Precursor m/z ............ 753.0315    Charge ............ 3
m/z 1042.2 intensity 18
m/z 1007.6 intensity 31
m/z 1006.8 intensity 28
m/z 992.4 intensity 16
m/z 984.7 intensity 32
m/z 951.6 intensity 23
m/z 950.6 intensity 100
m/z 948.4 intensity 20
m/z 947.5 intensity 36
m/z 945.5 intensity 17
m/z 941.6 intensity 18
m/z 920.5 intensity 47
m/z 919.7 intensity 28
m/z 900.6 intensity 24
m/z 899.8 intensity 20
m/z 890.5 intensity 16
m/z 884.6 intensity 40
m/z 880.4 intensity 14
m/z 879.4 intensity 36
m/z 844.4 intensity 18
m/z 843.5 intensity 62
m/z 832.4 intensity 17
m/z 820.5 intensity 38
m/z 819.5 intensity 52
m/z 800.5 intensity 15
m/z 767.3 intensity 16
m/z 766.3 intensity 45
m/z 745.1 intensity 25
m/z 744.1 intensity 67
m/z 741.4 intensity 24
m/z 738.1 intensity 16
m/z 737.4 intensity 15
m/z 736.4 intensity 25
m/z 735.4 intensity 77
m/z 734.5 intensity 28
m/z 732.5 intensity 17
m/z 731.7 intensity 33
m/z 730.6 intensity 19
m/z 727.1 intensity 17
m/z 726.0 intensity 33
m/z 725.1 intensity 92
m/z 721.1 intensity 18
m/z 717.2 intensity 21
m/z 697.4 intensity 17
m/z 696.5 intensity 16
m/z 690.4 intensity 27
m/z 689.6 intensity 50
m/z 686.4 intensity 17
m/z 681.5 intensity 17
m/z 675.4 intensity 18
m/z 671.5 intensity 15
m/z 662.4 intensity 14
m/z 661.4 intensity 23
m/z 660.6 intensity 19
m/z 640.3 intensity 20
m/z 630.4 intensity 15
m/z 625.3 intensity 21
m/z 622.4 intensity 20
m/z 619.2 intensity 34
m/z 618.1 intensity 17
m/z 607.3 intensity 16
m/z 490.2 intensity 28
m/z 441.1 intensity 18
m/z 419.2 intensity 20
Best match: DEITLSMLKSM[Oxidation]LLM[Oxidation]EAEDR (low); or DEITLSM[Oxidation]LKSMLLM[Oxidation]EAEDR (low)
Positional isomers that this scan does not fully resolve.
Neutral mass: 2256.073 Da
Matched peaks (best match):
419.2 → y(3)+
490.2 → y(4)+
619.2 → y(5)+
766.3 → y(6)+
879.4 → y(7)+
992.4 → y(8)+
734.5 → y(12)++
843.5 → y(14)++
950.6 → y(16)++
884.6 → b(15)++
984.7 → b(17)++
1042.2 → b(18)++
441.1 → b(4)-H2O+
767.3 → y(6)+ isotope
880.4 → y(7)+ isotope

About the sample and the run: Sample conditions: run type: standard; material: synthetic tryptic peptide pool. MS2 spectra: CID, acquired on Orbitrap Fusion ETD. Fragment m/z values are accurate only to about 0.5. These are synthetic peptides, not a digest.